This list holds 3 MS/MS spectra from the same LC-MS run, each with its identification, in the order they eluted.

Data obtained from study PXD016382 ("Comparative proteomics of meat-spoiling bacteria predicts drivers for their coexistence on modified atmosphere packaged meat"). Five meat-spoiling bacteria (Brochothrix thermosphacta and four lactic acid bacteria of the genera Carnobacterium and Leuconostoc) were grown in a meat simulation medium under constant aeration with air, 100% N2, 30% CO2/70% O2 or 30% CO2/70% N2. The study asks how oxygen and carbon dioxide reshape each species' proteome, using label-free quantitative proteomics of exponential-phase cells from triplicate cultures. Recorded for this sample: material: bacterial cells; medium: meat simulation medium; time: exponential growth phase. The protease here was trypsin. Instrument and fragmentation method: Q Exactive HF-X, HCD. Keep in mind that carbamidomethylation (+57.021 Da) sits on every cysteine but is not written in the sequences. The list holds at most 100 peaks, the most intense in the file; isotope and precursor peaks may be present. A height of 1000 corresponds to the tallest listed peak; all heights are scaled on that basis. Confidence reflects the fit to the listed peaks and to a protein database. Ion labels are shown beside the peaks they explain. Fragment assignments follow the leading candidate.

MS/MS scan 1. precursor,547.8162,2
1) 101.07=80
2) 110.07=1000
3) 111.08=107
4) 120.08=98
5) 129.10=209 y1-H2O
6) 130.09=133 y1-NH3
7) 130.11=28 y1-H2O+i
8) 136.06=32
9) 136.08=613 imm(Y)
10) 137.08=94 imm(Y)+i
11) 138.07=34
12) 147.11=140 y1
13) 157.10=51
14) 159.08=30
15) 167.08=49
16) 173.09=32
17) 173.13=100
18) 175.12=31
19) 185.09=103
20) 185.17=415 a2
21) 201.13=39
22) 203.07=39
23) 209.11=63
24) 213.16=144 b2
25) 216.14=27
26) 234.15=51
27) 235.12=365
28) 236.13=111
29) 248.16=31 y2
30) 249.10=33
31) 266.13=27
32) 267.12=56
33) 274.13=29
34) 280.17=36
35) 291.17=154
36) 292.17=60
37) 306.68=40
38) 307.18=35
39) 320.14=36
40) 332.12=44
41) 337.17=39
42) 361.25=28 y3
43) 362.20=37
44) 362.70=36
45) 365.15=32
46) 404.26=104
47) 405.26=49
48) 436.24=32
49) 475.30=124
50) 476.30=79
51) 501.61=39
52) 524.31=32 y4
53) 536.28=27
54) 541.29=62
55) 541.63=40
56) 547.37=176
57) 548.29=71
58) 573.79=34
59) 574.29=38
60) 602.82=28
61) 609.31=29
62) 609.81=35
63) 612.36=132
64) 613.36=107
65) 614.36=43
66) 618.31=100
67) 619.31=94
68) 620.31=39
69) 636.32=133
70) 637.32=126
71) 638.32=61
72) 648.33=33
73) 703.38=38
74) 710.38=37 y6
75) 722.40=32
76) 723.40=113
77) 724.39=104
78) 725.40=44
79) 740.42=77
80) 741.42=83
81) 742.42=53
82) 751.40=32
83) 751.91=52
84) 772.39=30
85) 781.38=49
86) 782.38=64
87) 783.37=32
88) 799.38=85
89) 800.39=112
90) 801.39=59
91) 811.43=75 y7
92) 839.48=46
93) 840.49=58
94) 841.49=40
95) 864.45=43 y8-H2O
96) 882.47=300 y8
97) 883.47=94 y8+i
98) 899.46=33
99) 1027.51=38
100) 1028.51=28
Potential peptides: {"VIATADYLTK": 0.99}
PTMs: none; Precursor error: +14.5 ppm; Share of listed intensity explained: 28%
Likely co-fragmented peptide: HPSISNYVQHAIGSK, charge 3, m/z 546.63; its peaks: y2 234.15 | b2 235.12 | y3 291.17 | y4 404.26 | y5 475.30 | y6 612.36 | b6 636.32 | y7 740.42 | b7 799.38 | y8 839.48

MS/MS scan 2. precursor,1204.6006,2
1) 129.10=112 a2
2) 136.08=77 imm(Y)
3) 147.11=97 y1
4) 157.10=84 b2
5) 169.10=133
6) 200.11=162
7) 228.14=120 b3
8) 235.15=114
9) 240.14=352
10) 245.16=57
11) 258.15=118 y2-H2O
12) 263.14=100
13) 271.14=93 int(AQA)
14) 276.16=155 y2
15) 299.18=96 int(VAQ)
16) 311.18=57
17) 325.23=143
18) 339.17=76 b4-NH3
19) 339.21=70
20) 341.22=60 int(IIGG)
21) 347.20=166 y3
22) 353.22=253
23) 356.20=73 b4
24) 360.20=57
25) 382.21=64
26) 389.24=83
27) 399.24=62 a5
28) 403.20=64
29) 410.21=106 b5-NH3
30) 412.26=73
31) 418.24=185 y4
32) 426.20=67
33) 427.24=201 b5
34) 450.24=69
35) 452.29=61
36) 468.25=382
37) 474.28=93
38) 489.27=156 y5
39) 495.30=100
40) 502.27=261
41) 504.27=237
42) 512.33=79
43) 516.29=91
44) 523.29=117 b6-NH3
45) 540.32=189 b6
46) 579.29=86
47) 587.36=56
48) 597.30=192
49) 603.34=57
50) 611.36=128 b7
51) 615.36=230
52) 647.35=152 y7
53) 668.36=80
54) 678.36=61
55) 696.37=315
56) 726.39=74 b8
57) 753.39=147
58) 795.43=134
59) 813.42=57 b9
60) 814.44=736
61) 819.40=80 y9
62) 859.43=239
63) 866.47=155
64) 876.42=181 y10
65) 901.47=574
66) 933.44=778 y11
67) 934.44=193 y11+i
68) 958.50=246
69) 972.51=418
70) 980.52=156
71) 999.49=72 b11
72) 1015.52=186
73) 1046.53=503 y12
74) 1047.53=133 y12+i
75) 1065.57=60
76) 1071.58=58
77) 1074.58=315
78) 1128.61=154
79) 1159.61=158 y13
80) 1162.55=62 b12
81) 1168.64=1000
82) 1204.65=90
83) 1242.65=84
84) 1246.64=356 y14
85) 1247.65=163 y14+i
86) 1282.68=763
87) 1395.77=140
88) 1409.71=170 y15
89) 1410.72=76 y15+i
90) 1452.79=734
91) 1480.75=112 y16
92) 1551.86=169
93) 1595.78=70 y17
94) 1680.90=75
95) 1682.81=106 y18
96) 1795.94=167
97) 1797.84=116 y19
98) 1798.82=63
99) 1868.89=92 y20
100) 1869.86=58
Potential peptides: {"GVAQALADSDAYSIIGGGDSAAAAEK": 0.99}
PTMs: none; Precursor error: +15.1 ppm; Share of listed intensity explained: 35%

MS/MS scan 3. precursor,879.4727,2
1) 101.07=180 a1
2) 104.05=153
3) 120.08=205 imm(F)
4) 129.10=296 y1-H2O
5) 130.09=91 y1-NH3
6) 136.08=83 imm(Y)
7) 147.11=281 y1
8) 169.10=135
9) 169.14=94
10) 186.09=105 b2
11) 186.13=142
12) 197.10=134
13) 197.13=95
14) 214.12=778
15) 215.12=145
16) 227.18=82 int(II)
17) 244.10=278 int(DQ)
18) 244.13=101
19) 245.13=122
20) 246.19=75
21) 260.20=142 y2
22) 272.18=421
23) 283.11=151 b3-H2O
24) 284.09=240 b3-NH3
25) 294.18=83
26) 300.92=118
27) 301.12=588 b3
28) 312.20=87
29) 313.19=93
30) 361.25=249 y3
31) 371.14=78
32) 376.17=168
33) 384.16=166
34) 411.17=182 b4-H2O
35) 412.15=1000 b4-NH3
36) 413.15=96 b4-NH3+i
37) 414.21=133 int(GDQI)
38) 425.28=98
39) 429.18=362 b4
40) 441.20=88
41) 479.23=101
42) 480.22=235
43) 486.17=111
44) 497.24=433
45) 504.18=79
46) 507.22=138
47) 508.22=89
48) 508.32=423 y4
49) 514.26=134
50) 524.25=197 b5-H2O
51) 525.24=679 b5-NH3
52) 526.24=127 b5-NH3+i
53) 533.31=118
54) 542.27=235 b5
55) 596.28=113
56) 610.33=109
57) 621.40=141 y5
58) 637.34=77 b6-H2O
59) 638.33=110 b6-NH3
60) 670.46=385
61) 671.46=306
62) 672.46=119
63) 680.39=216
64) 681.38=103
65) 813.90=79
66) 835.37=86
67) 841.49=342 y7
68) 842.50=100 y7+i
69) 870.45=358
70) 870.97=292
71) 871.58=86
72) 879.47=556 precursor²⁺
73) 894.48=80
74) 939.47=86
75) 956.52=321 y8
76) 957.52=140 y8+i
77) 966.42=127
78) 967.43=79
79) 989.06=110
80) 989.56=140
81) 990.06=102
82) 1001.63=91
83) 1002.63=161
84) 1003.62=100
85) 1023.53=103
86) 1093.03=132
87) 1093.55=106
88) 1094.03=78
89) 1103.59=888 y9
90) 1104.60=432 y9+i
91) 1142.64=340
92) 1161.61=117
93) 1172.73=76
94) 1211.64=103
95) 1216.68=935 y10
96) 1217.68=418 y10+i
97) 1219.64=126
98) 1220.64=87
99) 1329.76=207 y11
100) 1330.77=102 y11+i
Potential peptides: {"QGDQIIFDGYIFTIK": 0.99}
PTMs: none; Precursor error: +15.5 ppm; Share of listed intensity explained: 54%